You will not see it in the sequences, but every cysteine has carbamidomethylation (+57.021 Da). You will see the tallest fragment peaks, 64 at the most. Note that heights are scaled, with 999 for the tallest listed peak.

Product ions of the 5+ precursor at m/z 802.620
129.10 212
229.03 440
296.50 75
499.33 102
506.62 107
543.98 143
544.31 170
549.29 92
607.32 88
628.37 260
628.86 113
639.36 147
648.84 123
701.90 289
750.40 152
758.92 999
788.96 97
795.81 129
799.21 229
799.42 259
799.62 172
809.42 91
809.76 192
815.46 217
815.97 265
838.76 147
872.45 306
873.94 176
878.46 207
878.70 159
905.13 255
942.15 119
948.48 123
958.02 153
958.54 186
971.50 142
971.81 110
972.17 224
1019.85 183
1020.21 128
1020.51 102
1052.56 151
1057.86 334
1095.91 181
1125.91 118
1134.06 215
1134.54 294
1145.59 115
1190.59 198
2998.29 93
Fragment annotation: 628.37 = y10++, 701.90 = y11++, 758.92 = y12++, 815.46 = y13++, 543.98 = y13+++, 958.02 = y16++, 809.42 = y21+++, 905.13 = y24+++, 971.50 = y26+++, 1057.86 = y29+++, 129.10 = b2++, 499.33 = b4+, 549.29 = b10++, 648.84 = b12++, 1134.06 = b22++, 1190.59 = b23++, 750.40 = y12-NH3++, 799.21 = parent-NH3^5, 544.31 = y13+++ isotope, 815.97 = y13++ isotope
Top candidate: KKIEPELDGSAQVTSHDASTN(deam)GLINFIKQQREARVQ (prob. 0.80)

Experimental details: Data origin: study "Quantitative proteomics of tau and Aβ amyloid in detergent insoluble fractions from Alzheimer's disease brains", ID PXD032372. The sample under study is from Homo sapiens. Sample conditions: material: frontal cortex; clinical group: Alzheimer's disease. Enzyme used for proteolysis: Lys-N. How were the spectra acquired? On Orbitrap Eclipse, using HCD.